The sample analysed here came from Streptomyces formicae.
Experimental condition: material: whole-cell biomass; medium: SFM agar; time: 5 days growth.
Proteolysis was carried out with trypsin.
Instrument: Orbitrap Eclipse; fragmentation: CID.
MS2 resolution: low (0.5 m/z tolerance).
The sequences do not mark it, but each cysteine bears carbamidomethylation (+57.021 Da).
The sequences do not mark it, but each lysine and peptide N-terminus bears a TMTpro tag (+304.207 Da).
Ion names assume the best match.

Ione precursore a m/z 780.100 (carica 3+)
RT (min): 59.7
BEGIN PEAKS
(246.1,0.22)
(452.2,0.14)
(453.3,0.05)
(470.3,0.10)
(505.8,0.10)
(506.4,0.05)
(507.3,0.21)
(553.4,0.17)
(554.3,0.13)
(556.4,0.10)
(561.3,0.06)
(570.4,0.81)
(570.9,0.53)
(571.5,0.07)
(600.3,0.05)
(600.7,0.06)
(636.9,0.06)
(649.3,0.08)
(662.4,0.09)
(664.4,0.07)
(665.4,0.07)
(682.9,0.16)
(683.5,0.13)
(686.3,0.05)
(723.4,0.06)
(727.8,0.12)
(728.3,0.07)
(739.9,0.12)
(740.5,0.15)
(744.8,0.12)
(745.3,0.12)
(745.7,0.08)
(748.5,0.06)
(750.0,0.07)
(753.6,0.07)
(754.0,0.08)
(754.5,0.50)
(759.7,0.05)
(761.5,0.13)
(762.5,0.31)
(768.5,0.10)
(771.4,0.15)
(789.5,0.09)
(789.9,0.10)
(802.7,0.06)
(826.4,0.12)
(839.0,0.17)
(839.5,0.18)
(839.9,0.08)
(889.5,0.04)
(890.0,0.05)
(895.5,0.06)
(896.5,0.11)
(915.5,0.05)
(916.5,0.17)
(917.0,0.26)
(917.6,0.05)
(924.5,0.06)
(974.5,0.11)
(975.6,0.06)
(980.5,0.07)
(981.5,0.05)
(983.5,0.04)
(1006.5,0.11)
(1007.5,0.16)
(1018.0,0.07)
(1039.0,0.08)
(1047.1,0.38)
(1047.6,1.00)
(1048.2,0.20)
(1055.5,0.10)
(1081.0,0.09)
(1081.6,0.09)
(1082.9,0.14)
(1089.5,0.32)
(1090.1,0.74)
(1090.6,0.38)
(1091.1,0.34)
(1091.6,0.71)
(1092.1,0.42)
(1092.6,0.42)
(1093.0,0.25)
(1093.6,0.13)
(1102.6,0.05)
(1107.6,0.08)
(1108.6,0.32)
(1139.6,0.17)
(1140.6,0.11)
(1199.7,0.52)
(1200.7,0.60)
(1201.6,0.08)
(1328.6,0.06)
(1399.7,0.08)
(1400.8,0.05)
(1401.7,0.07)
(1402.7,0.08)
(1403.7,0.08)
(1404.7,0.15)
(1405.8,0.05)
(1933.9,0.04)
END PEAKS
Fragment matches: y2 = 246.1, y5 = 561.3, y6 = 662.4, y7 = 761.5, y9 = 974.5, y11 = 1102.6, y12 = 1199.7, y12++ = 600.3, y13 = 1328.6, y14 = 1399.7, y15++ = 916.5, b2 = 507.3, b3++ = 470.3, b4++ = 505.8, b5 = 1139.6, b5++ = 570.4, b8++ = 682.9, b9++ = 739.9, b10++ = 789.9, b11++ = 839.5, b12++ = 889.5, b15++ = 1047.1, b16++ = 1082.9, b14-H2O++ = 980.5, y9 isotope = 975.6, b5 isotope = 1140.6, y14 isotope = 1400.8
Candidate peptides:
* SDKAEPGANVVTSIDAR (99%)
PTMs: only the fixed ones
Elemental formula: C87[13C]14H170N24[15N]4O34
Intensity explained: 26%
Bonds covered: 12 of 16
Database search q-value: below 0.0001
From protein: Cell division protein FtsI [Peptidoglycan synthetase] (KY5_2722c, A0A291Q7H5)
Residues: 249-265
Species: Streptomyces formicae
Neutral mass: 2337.278 Da
Order taken from the database: S1-D2, G7-A8, S13-D15